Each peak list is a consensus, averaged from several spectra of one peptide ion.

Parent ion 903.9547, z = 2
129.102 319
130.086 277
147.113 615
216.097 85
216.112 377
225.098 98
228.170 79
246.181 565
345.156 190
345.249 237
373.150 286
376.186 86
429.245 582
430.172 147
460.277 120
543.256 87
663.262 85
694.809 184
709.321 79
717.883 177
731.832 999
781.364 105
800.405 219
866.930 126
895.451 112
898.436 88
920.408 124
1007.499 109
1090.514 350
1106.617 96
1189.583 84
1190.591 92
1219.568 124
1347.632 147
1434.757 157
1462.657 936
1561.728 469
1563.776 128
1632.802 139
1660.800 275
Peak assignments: [(147.113, "y1+"), (246.181, "y2+"), (345.249, "y3+"), (460.277, "y4+"), (1007.499, "y9+"), (1434.757, "y13+"), (717.883, "y13++"), (373.150, "b2+"), (430.172, "b3+"), (543.256, "b4+"), (800.405, "b6+"), (1347.632, "b11+"), (1462.657, "b12+"), (731.832, "b12++"), (1561.728, "b13+"), (781.364, "b13++"), (1660.800, "b14+"), (129.102, "y1-H2O+"), (130.086, "y1-NH3+"), (228.170, "y2-H2O+"), (216.112, "a1+"), (345.156, "a2+"), (1632.802, "a14+"), (663.262, "int. PYSAED")]
Rank 1: (+57.02)-WEGITRPYSAEDVVK
Match confidence: 75%
Alternative assignments: WE(+57.02)GITRPYSAEDVVK - 25%

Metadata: The sample derives from Escherichia coli. Fragmentation mode: HCD.